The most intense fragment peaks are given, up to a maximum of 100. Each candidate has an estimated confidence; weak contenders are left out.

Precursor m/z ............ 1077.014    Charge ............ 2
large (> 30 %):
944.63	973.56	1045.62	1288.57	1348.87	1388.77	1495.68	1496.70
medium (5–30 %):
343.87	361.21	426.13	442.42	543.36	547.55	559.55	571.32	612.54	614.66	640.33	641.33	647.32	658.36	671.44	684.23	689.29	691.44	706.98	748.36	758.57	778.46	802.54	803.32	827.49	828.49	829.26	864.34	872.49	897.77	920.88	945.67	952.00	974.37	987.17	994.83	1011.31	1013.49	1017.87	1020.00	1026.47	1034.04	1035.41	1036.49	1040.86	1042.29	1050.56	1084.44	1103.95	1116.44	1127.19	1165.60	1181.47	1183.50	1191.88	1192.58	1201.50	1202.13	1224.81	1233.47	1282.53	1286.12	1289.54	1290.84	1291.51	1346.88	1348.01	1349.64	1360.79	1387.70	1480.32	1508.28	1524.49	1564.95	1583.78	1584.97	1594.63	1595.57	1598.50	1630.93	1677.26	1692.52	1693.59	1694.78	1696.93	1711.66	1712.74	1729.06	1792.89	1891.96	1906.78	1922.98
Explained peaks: y4 = 442.42 | y5 = 571.32 | y8 = 872.49 | y9 = 973.56 | y11 = 1201.50 | y12 = 1348.87 | y13 = 1495.68 | y13++ = 748.36 | y16 = 1792.89 | y17 = 1906.78 | b3 = 361.21 | b5 = 559.55 | b6 = 658.36 | b15 = 1711.66 | b6-H2O = 640.33 | b6-NH3 = 641.33 | b9-NH3 = 1050.56 | b15-NH3 = 1694.78 | y9 M+1 = 974.37 | b15 M+1 = 1712.74
Ranking:
* M[Oxidation]VNPTVFFDITADDEPLGR [very strong, 99%]
Mods: oxidation on M1 | Chemical formula: C95H145N23O32S | Monoisotopic mass: 2152.0147 Da | Matched intensity: 29% | Backbone bonds with an ion: 10 of 18 | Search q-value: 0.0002 | Protein: Peptidyl-prolyl cis-trans isomerase A (Ppia, P17742) | Taxon: Mus musculus | Measured neutral mass: 2152.013 Da | Residues whose order the peaks leave open: M1-V2, P4-T5, D9-I10, A12-D14, P16-R19

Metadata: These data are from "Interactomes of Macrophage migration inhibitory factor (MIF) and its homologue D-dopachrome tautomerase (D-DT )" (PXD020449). Species: Mus musculus. Experimental condition: strain: NIH 3T3; material: fibroblast cell lysate; extract: streptavidin pull-down of biotinylated proteins, SDS-PAGE gel slices. Cleavage enzyme: trypsin. MS2 resolution: low (0.5 m/z tolerance).